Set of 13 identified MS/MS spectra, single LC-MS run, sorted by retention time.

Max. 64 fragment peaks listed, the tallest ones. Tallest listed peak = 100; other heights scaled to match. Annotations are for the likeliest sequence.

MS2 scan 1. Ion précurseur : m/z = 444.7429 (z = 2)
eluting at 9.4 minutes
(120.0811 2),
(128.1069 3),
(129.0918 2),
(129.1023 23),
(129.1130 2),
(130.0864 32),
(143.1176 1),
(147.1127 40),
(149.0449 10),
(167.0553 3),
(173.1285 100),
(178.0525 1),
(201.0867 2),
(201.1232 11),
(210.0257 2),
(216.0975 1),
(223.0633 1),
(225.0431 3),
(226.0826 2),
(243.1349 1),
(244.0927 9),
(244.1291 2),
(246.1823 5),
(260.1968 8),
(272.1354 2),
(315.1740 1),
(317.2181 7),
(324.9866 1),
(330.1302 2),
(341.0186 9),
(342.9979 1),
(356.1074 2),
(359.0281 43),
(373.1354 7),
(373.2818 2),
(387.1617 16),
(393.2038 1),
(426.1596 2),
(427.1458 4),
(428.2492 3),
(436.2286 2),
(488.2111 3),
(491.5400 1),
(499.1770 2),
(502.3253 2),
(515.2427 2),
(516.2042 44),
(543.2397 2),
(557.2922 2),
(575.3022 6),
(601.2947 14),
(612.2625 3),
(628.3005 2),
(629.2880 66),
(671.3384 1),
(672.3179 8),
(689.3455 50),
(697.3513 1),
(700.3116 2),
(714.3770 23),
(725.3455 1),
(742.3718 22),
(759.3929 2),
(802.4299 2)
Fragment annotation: 147.11: y1 | 260.20: y2 | 373.28: y3 | 502.33: y4 | 272.14: b2 | 387.16: b3 | 516.20: b4 | 629.29: b5 | 742.37: b6 | 129.10: y1-H2O | 130.09: y1-NH3 | 499.18: b4-NH3 | 612.26: b5-NH3 | 725.35: b6-NH3 | 129.11: a1 | 488.21: a4 | 601.29: a5 | 714.38: a6 | 436.23: precursor-NH3++ | 243.13: internal EL
Potential peptides:
1) RDDELIK: 0.99
PTMs: none; Molecular formula: C37H65N11O14; Taxon: Homo sapiens; Measured neutral mass: 887.471 Da; Order not shown by the fragments: R1-D2

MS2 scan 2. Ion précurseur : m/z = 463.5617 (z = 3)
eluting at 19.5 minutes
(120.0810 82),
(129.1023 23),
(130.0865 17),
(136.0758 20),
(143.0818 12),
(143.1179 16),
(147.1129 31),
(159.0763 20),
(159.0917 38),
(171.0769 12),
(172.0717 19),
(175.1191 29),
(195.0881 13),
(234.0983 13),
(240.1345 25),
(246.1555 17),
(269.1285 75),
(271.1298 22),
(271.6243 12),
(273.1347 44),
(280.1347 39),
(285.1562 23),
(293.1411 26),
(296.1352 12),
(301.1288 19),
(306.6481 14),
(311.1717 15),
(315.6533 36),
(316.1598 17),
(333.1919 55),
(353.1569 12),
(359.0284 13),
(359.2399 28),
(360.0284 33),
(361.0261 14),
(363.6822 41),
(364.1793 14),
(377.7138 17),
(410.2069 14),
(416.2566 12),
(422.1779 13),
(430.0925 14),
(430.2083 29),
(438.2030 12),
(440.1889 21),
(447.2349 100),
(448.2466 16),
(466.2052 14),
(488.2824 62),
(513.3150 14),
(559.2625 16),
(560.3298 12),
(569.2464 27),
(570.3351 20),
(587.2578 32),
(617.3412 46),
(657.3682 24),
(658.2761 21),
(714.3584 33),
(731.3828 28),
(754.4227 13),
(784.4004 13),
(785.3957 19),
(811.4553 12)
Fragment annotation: 147.11: y1 | 333.19: y2 | 447.23: y3 | 617.34: y5 | 731.38: y6 | 159.08: b2 | 296.14: b3 | 353.16: b4 | 440.19: b5 | 587.26: b6 | 129.10: y1-H2O | 130.09: y1-NH3 | 430.21: y3-NH3 | 714.36: y6-NH3 | 785.40: y7-NH3 | 422.18: b5-H2O | 569.25: b6-H2O | 559.26: a6 | 172.07: internal NG | 195.09: internal HG | 273.13: internal NW-CO | 285.16: internal NGI | 301.13: internal NW | 120.08: F immonium | 159.09: W immonium
Potential peptides:
1) GTHGSFANGINWK: 0.99
PTMs: none; Molecular formula: C62H89N19O18; Taxon: Homo sapiens; Measured neutral mass: 1387.663 Da; Order not shown by the fragments: G1-T2, G9-I10

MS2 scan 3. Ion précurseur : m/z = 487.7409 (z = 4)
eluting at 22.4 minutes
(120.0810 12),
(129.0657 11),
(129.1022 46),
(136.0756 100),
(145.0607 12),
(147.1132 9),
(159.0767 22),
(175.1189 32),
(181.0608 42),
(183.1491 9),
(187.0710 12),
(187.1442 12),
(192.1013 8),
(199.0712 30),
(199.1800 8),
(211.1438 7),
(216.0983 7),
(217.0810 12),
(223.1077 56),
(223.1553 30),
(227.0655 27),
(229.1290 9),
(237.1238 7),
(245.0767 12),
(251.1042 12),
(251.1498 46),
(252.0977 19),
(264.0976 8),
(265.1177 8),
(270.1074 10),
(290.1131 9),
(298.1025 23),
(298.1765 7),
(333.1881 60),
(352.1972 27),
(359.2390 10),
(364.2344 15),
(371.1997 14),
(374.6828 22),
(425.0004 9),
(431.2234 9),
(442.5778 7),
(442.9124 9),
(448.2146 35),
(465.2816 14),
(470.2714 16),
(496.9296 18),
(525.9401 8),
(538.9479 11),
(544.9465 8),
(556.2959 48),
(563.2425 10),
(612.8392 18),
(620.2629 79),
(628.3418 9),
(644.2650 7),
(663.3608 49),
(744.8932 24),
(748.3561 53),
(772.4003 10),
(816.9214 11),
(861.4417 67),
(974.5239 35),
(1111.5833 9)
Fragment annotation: 175.12: y1 | 333.19: y3 | 448.21: y4 | 563.24: y5 | 620.26: y6 | 748.36: y7 | 374.68: y7++ | 861.44: y8 | 431.22: y8++ | 974.52: y9 | 1111.58: y10 | 556.30: y10++ | 371.20: y10+++ | 612.84: y11++ | 663.36: y12++ | 442.58: y12+++ | 744.89: y13++ | 496.93: y13+++ | 525.94: y14+++ | 816.92: y15++ | 544.95: y15+++ | 245.08: b2 | 216.10: y4-NH3++ | 227.07: b2-H2O | 298.10: b3-H2O | 217.08: a2 | 129.07: internal AG | 145.06: internal GS | 159.08: internal GT | 187.07: internal DA | 223.11: internal SY-CO | 223.16: internal LH-CO | 237.12: internal YT-CO | 251.10: internal SY | 251.15: internal LH | 265.12: internal YT | 352.20: internal TLH | 364.23: internal LHI | 465.28: internal TLHI | 136.08: Y immonium | 442.91: y12+++ 13C
Potential peptides:
1) EDAGSYTLHIIKGDDGTR: 0.99
PTMs: none; Molecular formula: C82H130N24O31; Taxon: Homo sapiens; Measured neutral mass: 1946.934 Da; Order not shown by the fragments: E1-D2, G16-T17

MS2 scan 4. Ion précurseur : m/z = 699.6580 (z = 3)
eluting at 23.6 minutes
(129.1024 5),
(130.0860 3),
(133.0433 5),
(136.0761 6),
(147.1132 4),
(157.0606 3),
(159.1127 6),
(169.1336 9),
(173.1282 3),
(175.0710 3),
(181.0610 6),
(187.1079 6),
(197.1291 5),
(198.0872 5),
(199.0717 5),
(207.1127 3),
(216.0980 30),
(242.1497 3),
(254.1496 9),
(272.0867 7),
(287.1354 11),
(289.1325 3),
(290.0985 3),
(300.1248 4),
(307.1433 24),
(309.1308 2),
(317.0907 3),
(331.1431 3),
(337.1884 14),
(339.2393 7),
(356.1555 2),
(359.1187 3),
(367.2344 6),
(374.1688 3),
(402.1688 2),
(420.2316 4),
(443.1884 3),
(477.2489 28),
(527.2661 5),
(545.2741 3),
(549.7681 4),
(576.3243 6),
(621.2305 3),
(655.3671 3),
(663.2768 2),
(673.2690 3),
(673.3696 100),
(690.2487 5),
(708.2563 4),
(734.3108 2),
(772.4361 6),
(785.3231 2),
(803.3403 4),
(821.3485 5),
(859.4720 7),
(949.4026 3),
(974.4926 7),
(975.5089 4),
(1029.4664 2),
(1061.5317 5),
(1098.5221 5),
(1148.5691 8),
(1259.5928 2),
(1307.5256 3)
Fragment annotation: 147.11: y1 | 307.14: y2 | 420.23: y3 | 477.25: y4 | 576.32: y5 | 673.37: y6 | 337.19: y6++ | 772.44: y7 | 859.47: y8 | 974.49: y9 | 1061.53: y10 | 1148.57: y11 | 216.10: b2 | 287.14: b3 | 374.17: b4 | 621.23: b6 | 708.26: b7 | 821.35: b8 | 949.40: b9 | 129.10: y1-H2O | 130.09: y1-NH3 | 289.13: y2-H2O | 1259.59: y12-NH3 | 198.09: b2-H2O | 199.07: b2-NH3 | 356.16: b4-H2O | 443.19: b5-H2O | 690.25: b7-H2O | 803.34: b8-H2O | 1307.53: b13-H2O | 157.06: internal SS-H2O | 159.11: internal SV-CO | 169.13: internal VP-CO | 175.07: internal SS | 187.11: internal SV | 197.13: internal VP | 242.15: internal LQ | 254.15: internal PVG | 272.09: internal SSD-H2O | 290.10: internal SSD | 331.14: internal GLC(cam) | 367.23: internal PVGL | 527.27: internal PVGLC(cam) | 133.04: C(cam) immonium
Potential peptides:
1) SQASSC(cam)SLQSSDSVPVGLC(cam)K: 0.99
PTMs: carbamidomethylation on C6 and carbamidomethylation on C19; Molecular formula: C83H141N25O34S2; Taxon: Homo sapiens; Measured neutral mass: 2095.952 Da; Order not shown by the fragments: S1-Q2, S5-C6

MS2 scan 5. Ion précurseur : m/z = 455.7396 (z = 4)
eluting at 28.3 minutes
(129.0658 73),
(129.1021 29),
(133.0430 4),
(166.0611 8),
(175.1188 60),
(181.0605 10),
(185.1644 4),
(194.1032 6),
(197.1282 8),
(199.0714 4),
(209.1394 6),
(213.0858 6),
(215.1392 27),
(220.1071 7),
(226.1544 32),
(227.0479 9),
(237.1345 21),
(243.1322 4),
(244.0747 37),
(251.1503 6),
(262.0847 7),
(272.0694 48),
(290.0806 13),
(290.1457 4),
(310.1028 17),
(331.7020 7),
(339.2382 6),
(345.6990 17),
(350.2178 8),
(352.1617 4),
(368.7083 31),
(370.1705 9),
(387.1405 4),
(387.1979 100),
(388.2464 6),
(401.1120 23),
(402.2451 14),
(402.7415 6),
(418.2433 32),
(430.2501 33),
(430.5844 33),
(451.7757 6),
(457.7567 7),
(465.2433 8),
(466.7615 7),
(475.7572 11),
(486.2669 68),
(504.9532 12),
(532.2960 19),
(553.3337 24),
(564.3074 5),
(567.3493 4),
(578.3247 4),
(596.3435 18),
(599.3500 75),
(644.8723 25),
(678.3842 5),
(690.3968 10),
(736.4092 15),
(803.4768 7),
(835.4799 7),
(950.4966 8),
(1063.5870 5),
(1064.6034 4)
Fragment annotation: 175.12: y1 | 290.15: y2 | 387.20: y3 | 194.10: y3++ | 486.27: y4 | 599.35: y5 | 736.41: y6 | 368.71: y6++ | 835.48: y7 | 418.24: y7++ | 950.50: y8 | 475.76: y8++ | 1063.59: y9 | 532.30: y9++ | 596.34: y10++ | 644.87: y11++ | 430.25: y11+++ | 564.31: y14+++ | 290.08: b2 | 370.17: y3-NH3 | 272.07: b2-H2O | 401.11: b3-H2O | 262.08: a2 | 197.13: internal VP | 209.14: internal VH-CO | 213.09: internal PD | 215.14: internal EL-CO | 226.15: internal PK | 237.13: internal VH | 243.13: internal EL | 251.15: internal HL | 339.24: internal LPK | 350.22: internal VHL | 352.16: internal DVH | 465.24: internal IDVH | 553.33: internal PKIDV | 690.40: internal PKIDVH | 133.04: C(cam) immonium | 430.58: y11+++ 13C
Potential peptides:
1) EC(cam)ELPKIDVHLVPDR: 0.99
PTMs: carbamidomethylation on C2; Molecular formula: C79H130N22O25S; Taxon: Homo sapiens; Measured neutral mass: 1818.929 Da; Order not shown by the fragments: E3-L4

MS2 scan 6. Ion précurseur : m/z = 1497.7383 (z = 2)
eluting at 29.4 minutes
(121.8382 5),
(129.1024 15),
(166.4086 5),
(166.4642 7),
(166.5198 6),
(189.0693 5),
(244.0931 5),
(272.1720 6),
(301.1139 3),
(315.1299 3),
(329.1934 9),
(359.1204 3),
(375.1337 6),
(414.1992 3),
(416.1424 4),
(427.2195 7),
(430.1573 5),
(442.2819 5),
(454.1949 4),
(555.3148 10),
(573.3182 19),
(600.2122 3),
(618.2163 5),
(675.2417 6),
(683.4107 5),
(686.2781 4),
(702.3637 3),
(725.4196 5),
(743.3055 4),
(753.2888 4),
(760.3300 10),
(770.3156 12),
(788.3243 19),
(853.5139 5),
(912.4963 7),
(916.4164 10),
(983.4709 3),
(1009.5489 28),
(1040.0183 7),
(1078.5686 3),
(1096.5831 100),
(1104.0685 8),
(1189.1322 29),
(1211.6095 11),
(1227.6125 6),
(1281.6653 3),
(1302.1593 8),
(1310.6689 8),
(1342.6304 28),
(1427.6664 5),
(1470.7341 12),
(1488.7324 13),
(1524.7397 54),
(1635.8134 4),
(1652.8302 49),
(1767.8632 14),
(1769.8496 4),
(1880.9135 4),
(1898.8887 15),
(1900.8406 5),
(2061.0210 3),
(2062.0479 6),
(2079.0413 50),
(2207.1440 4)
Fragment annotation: 272.17: y2 | 329.19: y3 | 442.28: y4 | 573.32: y5 | 702.36: y6 | 912.50: y8 | 1009.55: y9 | 1096.58: y10 | 1211.61: y11 | 1524.74: y14 | 1652.83: y15 | 1767.86: y16 | 2079.04: y19 | 1040.02: y19++ | 2207.14: y20 | 1104.07: y20++ | 1189.13: y22++ | 1310.67: y24++ | 189.07: b2 | 375.13: b4 | 618.22: b6 | 675.24: b7 | 788.32: b8 | 916.42: b9 | 1227.61: b12 | 1342.63: b13 | 1470.73: b14 | 1898.89: b18 | 1078.57: y10-H2O | 1635.81: y15-NH3 | 2061.02: y19-H2O | 1302.16: y24-NH3++ | 600.21: b6-H2O | 770.32: b8-H2O | 760.33: a8 | 1488.73: precursor-H2O++ | 244.09: internal DQ | 301.11: internal QDG | 315.13: internal ADQ | 359.12: internal DQD | 414.20: internal QDGL | 416.14: internal DQDG | 427.22: internal PTID | 430.16: internal ADQD | 555.31: internal PTIDK
Potential peptides:
1) GMADQDGLKPTIDKPSEDSPPLEMLGPR: 0.99
PTMs: none; Molecular formula: C127H208N34O45S2; Taxon: Homo sapiens; Measured neutral mass: 2993.462 Da; Order not shown by the fragments: G1-M2, A3-D4, Q5-D6, P10-I12, P15-E17, P21-L22, P27-R28

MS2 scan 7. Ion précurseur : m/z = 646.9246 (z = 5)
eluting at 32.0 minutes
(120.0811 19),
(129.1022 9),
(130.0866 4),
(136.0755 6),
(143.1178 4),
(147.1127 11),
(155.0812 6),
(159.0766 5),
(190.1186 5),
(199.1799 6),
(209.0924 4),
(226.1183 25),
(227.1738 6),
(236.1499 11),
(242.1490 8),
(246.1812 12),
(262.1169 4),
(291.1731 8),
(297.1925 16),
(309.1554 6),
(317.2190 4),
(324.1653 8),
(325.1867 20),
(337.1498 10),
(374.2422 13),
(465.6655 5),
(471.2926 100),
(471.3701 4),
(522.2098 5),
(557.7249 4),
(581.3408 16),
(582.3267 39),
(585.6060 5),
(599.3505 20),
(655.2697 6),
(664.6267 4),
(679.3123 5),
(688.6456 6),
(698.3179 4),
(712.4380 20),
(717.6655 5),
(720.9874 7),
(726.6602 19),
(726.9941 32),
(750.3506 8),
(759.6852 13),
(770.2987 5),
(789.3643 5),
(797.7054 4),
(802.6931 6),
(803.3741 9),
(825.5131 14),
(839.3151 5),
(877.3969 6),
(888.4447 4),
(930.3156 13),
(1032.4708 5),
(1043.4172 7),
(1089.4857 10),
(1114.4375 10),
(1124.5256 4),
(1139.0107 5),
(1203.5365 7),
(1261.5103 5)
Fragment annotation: 147.11: y1 | 246.18: y2 | 317.22: y3 | 374.24: y4 | 471.29: y5 | 236.15: y5++ | 599.35: y6 | 712.44: y7 | 825.51: y8 | 324.17: b3 | 655.27: b6 | 770.30: b7 | 930.32: b8 | 465.67: b8++ | 1043.42: b9 | 522.21: b9++ | 1114.44: b10 | 557.72: b10++ | 1261.51: b11 | 877.40: b15++ | 1032.47: b17++ | 688.65: b17+++ | 1089.49: b18++ | 726.66: b18+++ | 1139.01: b19++ | 759.69: b19+++ | 1203.54: b20++ | 802.69: b20+++ | 129.10: y1-H2O | 130.09: y1-NH3 | 582.33: y6-NH3 | 155.08: internal PG | 199.18: internal LI-CO | 226.12: internal QP | 227.17: internal LI | 242.15: internal IQ | 262.12: internal FN | 325.19: internal PGAV | 120.08: F immonium | 136.08: Y immonium | 726.99: b18+++ 13C
Potential peptides:
1) VSHSEDDC(cam)LAFKVHQYFNVELIQPGAVK: 0.99
PTMs: carbamidomethylation on C8; Molecular formula: C145H220N38O44S; Taxon: Homo sapiens; Measured neutral mass: 3229.587 Da; Order not shown by the fragments: V1-H3, S4-D6, K12-Q15, Y16-F17

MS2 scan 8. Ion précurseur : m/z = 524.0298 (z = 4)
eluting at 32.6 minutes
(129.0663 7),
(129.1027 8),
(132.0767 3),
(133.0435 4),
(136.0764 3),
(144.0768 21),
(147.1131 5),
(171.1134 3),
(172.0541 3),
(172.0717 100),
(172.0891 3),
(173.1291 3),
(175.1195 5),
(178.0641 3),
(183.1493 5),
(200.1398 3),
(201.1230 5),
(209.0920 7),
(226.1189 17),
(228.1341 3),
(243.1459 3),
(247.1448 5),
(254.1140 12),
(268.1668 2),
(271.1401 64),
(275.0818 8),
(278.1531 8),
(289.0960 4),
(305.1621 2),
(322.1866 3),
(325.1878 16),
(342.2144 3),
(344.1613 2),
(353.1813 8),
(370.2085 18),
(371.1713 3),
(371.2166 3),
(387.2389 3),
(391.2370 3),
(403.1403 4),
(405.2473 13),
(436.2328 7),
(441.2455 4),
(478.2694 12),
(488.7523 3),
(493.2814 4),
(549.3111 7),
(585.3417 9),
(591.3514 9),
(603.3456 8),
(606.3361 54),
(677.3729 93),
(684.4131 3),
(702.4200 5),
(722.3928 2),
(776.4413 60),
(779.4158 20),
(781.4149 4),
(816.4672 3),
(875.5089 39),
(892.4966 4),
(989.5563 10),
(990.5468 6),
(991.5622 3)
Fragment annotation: 147.11: y1 | 278.15: y2 | 391.24: y3 | 478.27: y4 | 591.35: y5 | 722.39: y6 | 779.42: y7 | 892.50: y8 | 989.56: y9 | 405.25: b3 | 603.35: b5 | 702.42: b6 | 816.47: b7 | 488.75: b8++ | 129.10: y1-H2O | 353.18: y6-NH3++ | 387.24: b3-H2O | 243.15: b4-NH3++ | 585.34: b5-H2O | 684.41: b6-H2O | 133.04: C(cam) immonium | 136.08: Y immonium
Potential peptides:
1) KIYPTVNC(cam)QPLGMISLMK: 0.99
PTMs: carbamidomethylation on C8; Molecular formula: C93H157N23O25S3; Taxon: Homo sapiens; Measured neutral mass: 2092.090 Da; Order not shown by the fragments: K1-Y3, P4-T5

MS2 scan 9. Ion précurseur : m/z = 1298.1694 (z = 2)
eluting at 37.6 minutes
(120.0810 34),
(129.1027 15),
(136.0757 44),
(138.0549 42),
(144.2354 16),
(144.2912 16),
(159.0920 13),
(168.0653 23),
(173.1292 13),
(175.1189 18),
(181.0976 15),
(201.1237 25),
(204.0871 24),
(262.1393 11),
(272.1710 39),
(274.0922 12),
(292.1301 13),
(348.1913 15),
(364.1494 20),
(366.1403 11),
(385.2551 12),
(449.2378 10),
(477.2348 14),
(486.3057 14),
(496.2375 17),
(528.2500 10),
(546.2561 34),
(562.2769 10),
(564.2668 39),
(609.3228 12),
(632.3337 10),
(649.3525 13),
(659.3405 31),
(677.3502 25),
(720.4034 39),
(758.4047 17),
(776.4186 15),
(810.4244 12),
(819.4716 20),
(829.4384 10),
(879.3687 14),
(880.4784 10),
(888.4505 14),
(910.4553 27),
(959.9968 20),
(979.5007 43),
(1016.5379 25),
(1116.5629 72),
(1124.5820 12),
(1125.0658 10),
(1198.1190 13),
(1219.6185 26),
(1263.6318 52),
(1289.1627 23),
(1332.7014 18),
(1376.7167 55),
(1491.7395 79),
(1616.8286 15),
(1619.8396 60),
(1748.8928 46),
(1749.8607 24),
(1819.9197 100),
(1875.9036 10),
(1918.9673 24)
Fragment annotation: 175.12: y1 | 272.17: y2 | 385.26: y3 | 486.31: y4 | 720.40: y6 | 819.47: y7 | 979.50: y8 | 1116.56: y9 | 1263.63: y10 | 1376.72: y11 | 1491.74: y12 | 1619.84: y13 | 810.42: y13++ | 1748.89: y14 | 1819.92: y15 | 910.46: y15++ | 1918.97: y16 | 960.00: y16++ | 1016.54: y17++ | 1124.58: y19++ | 1198.12: y20++ | 201.12: b2 | 348.19: b3 | 449.24: b4 | 564.27: b5 | 677.35: b6 | 776.42: b7 | 1219.62: b11 | 1332.70: b12 | 1616.83: b14 | 546.26: b5-H2O | 659.34: b6-H2O | 758.40: b7-H2O | 829.44: b8-H2O | 173.13: a2 | 649.35: a6 | 1289.16: precursor-H2O++ | 364.15: internal FTD | 477.23: internal LFTD | 120.08: F immonium
Potential peptides:
1) SLFTDLVAEKDLFHC(cam)VSFTLPR: 0.99
PTMs: carbamidomethylation on C15; Molecular formula: C119H183N29O34S; Taxon: Homo sapiens; Measured neutral mass: 2594.324 Da; Order not shown by the fragments: S1-L2, S17-F18

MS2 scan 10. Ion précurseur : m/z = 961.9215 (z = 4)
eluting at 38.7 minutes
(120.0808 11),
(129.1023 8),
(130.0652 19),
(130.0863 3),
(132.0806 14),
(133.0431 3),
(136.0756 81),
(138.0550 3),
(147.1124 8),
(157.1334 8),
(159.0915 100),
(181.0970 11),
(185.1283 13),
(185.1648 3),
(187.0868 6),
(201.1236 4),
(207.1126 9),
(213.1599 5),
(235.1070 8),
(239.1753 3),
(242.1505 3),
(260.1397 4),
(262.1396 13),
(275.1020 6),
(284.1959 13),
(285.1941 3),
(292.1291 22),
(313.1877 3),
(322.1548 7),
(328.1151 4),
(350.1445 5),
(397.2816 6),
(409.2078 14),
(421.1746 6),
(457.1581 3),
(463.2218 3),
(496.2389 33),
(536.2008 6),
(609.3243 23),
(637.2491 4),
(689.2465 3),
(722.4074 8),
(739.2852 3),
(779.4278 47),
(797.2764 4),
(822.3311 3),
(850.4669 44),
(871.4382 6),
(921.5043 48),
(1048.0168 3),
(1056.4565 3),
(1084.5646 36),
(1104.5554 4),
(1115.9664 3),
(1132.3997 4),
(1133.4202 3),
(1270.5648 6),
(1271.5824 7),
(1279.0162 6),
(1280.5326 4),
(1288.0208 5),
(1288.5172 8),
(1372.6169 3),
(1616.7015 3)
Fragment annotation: 147.11: y1 | 262.14: y2 | 409.21: y3 | 496.24: y4 | 609.32: y5 | 722.41: y6 | 779.43: y7 | 850.47: y8 | 921.50: y9 | 1084.56: y10 | 292.13: b2 | 421.17: b3 | 536.20: b4 | 637.25: b5 | 797.28: b6 | 1132.40: b9 | 1288.02: b23++ | 129.10: y1-H2O | 130.09: y1-NH3 | 275.10: b2-NH3 | 1279.02: b23-H2O++ | 201.12: internal LS | 207.11: internal YA-CO | 235.11: internal YA | 242.15: internal AGI | 284.20: internal GIL | 313.19: internal AAGI | 463.22: internal LSFD | 120.08: F immonium | 133.04: C(cam) immonium | 136.08: Y immonium | 159.09: W immonium | 1288.52: b23++ 13C
Potential peptides:
1) YQEDTC(cam)YGDAGSAFAVHDLEEDTWYAAGILSFDK: 0.99
PTMs: carbamidomethylation on C6; Molecular formula: C171H238N40O60S; Taxon: Homo sapiens; Measured neutral mass: 3843.657 Da; Order not shown by the fragments: Y1-Q2, Y7-D9, A10-T23

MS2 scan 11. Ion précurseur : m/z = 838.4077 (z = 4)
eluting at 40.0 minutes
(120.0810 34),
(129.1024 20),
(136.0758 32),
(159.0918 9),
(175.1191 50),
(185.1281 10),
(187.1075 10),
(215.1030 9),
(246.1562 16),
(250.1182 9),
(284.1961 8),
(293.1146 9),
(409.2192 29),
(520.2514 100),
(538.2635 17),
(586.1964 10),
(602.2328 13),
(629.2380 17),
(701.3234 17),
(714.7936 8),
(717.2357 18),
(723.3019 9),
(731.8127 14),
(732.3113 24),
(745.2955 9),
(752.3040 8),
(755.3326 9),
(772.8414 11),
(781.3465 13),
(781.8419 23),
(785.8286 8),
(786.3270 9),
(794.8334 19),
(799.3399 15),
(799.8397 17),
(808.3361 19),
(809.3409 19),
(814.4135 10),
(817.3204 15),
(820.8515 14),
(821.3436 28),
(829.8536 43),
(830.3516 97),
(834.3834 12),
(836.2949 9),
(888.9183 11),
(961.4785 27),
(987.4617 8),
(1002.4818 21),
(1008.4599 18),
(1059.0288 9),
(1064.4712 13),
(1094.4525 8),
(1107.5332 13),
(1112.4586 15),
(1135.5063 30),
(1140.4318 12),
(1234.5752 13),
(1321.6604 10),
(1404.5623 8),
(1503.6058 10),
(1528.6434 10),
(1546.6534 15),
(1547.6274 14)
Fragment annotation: 175.12: y1 | 1008.46: y8 | 1107.53: y9 | 1321.66: y11 | 888.92: y14++ | 1002.48: y17++ | 1059.03: y18++ | 834.38: b7 | 1064.47: b9 | 1135.51: b10 | 1234.58: b11 | 284.20: internal AVL | 120.08: F immonium | 136.08: Y immonium
Potential peptides:
1) DFGTHYITEAVLGGIYEYTLVMNKEAMER: 0.90
PTMs: none; Molecular formula: C150H228N36O47S2; Taxon: Homo sapiens; Measured neutral mass: 3349.602 Da; Order not shown by the fragments: D1-I7, T8-E9, G13-I15, Y16-Y18, T19-L20, M22-E28

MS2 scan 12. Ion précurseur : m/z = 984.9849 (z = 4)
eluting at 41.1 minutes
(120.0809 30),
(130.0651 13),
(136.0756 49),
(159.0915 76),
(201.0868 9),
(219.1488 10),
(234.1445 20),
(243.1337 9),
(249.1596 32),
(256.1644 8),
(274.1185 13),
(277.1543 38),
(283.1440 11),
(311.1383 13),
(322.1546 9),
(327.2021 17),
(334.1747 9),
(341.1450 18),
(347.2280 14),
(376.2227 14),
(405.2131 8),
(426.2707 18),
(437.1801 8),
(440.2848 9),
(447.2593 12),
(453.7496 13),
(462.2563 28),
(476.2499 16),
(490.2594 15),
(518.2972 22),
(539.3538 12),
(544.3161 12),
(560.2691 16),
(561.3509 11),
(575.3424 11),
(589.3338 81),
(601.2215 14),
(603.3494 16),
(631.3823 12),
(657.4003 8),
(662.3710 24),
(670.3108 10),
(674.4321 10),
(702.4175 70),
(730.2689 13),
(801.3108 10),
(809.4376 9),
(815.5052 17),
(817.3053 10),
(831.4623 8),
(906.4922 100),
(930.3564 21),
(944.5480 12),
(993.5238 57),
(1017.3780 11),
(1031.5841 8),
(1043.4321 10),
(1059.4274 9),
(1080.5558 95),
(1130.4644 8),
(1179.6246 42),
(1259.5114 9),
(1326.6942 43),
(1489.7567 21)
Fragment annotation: 234.14: y2 | 347.23: y3 | 462.26: y4 | 575.34: y5 | 662.37: y6 | 809.44: y7 | 906.49: y8 | 453.75: y8++ | 993.52: y9 | 1080.56: y10 | 1179.62: y11 | 1326.69: y12 | 1489.76: y13 | 277.15: b2 | 376.22: b3 | 447.26: b4 | 518.30: b5 | 589.33: b6 | 702.42: b7 | 815.51: b8 | 944.55: b9 | 1031.58: b10 | 249.16: a2 | 201.09: internal EA | 243.13: internal IE | 256.16: internal AAI | 274.12: internal SW | 283.14: internal YF-CO | 311.14: internal YF | 327.20: internal AAAI | 334.17: internal YVA | 341.15: internal PGGE | 405.21: internal YVAA | 437.18: internal SWY | 560.27: internal PFSLD | 120.08: F immonium | 136.08: Y immonium | 159.09: W immonium
Potential peptides:
1) LYVAAAIIESPGGEMEEAELTSWYFVSSPFSLDLSK: 0.99
PTMs: none; Molecular formula: C181H270N38O58S; Measured neutral mass: 3935.910 Da; Order not shown by the fragments: L1-Y2, P11-W23, S35-K36

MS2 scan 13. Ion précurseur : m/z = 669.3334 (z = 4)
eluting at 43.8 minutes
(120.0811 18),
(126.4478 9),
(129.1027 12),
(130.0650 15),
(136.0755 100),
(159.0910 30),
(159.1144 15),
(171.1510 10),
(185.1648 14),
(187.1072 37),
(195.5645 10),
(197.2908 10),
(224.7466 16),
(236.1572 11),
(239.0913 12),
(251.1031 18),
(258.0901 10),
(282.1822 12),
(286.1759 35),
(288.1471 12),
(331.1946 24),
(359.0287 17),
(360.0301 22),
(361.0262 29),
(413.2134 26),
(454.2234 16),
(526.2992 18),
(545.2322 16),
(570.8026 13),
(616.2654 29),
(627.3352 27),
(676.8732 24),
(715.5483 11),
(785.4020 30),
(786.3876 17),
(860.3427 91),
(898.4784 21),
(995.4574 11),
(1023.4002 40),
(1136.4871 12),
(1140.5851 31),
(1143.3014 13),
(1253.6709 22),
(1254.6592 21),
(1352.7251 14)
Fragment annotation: 413.21: y3 | 526.30: y4 | 785.40: y6 | 898.48: y7 | 1140.59: y9 | 570.80: y9++ | 1253.67: y10 | 627.34: y10++ | 1352.73: y11 | 676.87: y11++ | 288.15: b2 | 545.23: b4 | 616.27: b5 | 860.34: b7 | 1023.40: b8 | 1136.49: b9 | 129.10: y1-H2O | 159.11: internal SV-CO | 187.11: internal SV | 258.09: internal PC(cam) | 286.18: internal SVV | 136.08: Y immonium
Potential peptides:
1) RMPC(cam)AEDYLSVVLNQLC(cam)VLHEK: 0.99
PTMs: carbamidomethylation on C4 and carbamidomethylation on C17; Molecular formula: C115H188N32O35S3; Taxon: Homo sapiens; Measured neutral mass: 2673.304 Da; Order not shown by the fragments: R1-M2, P3-C4, E6-D7, S10-V11, N14-Q15, C17-V18, H20-K22

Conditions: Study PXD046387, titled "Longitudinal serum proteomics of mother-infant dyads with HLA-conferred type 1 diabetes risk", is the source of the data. This sample is of Homo sapiens origin. Serum diluted in 8 M urea, reduced (DTT), alkylated (IAA), trypsin digested, SepPak desalted; 500 ng on EASY-nLC 1200 with 40 cm C18 column, Q Exactive HF, data-dependent top-15 HCD. Recorded for this sample: material: serum; clinical group: HLA-conferred type 1 diabetes risk; time: time of delivery. Digest: trypsin. Fragment spectra were generated by HCD and measured on Q Exactive HF.